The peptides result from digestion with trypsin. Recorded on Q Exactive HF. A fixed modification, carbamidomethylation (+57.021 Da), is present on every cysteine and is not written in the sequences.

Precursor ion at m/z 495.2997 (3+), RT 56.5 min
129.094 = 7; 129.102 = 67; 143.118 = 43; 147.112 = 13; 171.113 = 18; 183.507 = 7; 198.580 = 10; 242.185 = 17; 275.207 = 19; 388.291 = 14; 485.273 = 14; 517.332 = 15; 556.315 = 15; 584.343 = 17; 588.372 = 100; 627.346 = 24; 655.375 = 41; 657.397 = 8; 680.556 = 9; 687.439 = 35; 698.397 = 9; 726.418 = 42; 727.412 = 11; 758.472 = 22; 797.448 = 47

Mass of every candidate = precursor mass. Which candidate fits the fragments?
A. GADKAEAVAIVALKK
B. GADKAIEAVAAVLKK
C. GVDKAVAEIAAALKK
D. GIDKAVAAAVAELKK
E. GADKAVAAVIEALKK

D. How many b and y ions does each candidate match? 3 for A, 4 for B, 3 for C, 14 for D and 4 for E.

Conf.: high, 99%
Ion assignments:
588.372,y5+
129.102,y1-H2O+
797.448,b9+
143.118,a2+
726.418,b8+
655.375,b7+
687.439,y6+
758.472,y7+
275.207,y2+
171.113,b2+
242.185,internal LK
584.343,b6+
517.332,y4+
388.291,y3+
485.273,b5+
147.112,y1+
657.397,y13++